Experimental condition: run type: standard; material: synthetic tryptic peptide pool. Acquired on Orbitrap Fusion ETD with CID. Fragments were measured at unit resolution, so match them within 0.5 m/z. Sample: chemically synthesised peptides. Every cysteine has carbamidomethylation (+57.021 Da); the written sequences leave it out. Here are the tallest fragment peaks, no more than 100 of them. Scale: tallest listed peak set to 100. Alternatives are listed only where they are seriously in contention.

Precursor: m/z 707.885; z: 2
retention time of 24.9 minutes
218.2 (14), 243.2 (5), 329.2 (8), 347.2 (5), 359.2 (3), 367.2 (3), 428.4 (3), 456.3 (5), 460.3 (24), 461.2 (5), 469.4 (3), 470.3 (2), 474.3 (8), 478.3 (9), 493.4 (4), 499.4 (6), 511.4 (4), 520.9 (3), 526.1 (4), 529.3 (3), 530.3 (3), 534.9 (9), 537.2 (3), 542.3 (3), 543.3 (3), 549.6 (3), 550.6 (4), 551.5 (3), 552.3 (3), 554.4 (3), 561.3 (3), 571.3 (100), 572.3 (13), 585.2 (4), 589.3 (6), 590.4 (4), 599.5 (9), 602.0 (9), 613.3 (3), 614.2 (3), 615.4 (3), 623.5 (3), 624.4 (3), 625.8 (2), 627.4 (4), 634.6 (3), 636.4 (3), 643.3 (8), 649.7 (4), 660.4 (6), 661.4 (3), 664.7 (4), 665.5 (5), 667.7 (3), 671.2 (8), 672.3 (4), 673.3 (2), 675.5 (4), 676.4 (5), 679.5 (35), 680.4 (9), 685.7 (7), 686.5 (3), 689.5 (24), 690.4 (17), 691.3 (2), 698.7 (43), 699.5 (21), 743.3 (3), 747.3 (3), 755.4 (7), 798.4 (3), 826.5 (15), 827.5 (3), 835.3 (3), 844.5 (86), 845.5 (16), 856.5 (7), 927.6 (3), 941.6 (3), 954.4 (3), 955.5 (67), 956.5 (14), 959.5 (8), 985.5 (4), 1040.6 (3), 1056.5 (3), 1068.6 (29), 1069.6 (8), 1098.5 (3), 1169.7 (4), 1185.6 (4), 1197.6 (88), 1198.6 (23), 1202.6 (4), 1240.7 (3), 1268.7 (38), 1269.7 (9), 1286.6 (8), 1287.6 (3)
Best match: VLSRDPSAELEAK
Match probability: 0.99
Modified residues: none
Molecular formula: C60H103N17O22
Calculated mass: 1413.7464 Da
Share of listed intensity explained: 68%
Bond coverage: 10 of 12
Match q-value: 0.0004
Measured neutral mass: 1413.755 Da
Order not shown by the fragments: V1-L2, S3-R4
Assigned peaks: y2 at 218.2, y3 at 347.2, y4 at 460.3, y5 at 589.3, y6 at 660.4, y7 at 747.3, y8 at 844.5, y9 at 959.5, y11 at 1202.6, y11++ at 602.0, b4 at 456.3, b5 at 571.3, b7 at 755.4, b8 at 826.5, b9 at 955.5, b9++ at 478.3, b10 at 1068.6, b10++ at 534.9, b11 at 1197.6, b11++ at 599.5, b12 at 1268.7, y3-H2O at 329.2, y6-NH3 at 643.3, y11-NH3 at 1185.6, b5-NH3 at 554.4, a5 at 543.3, a8 at 798.4, a10 at 1040.6, a11 at 1169.7, a12 at 1240.7, precursor-H2O++ at 698.7, y4 isotope at 461.2, y6 isotope at 661.4, y8 isotope at 845.5, b9 isotope at 956.5, b10 isotope at 1069.6, b11 isotope at 1198.6, b12 isotope at 1269.7